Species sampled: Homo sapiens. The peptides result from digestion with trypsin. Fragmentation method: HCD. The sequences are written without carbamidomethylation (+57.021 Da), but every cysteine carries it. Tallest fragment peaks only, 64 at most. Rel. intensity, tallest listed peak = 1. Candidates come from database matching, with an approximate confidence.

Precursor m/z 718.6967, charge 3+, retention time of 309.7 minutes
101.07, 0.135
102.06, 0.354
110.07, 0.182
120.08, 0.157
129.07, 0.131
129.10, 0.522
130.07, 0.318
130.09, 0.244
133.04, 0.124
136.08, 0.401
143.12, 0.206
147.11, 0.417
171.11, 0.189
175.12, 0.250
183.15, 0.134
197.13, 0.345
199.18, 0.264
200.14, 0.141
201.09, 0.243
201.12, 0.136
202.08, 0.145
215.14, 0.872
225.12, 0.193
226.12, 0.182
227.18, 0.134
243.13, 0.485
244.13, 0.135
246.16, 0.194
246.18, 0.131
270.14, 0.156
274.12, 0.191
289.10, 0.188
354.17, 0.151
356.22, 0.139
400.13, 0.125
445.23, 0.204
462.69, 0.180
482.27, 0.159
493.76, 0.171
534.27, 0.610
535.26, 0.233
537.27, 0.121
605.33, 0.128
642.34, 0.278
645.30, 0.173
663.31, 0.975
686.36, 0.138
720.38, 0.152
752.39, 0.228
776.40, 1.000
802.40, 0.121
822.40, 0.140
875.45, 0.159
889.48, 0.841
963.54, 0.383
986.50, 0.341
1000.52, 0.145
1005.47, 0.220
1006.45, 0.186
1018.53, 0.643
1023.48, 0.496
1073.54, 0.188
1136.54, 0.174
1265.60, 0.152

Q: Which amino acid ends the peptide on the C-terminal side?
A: Lysine, symbol K.

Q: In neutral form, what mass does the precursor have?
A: 2153.068 Da, which is the difference m/z − 1.00728 multiplied by 3.

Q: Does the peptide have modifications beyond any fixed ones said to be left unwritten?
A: No, none.

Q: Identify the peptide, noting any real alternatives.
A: DKYQSSLSNIELLECQVK - 99%

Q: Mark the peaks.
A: 101.07 is imm(Q), 102.06 is imm(E), 129.10 is y1-18, 130.09 is y1-17, 133.04 is imm(C(cam)), 136.08 is imm(Y), 147.11 is y1, 199.18 is internal-LL-28, 201.12 is internal-SL, 202.08 is internal-SN, 215.14 is internal-IE-28, 225.12 is internal-IE-18, 226.12 is b2-18, 227.18 is internal-LL, 243.13 is internal-IE, 244.13 is b2, 246.18 is y2, 289.10 is internal-CQ, 534.27 is y4, 645.30 is y5-18, 663.31 is y5, 776.40 is y6, 802.40 is b14-17^2, 822.40 is b7, 889.48 is y7, 1000.52 is y8-18, 1005.47 is b9-18, 1006.45 is b9-17, 1018.53 is y8, 1023.48 is b9, 1265.60 is b11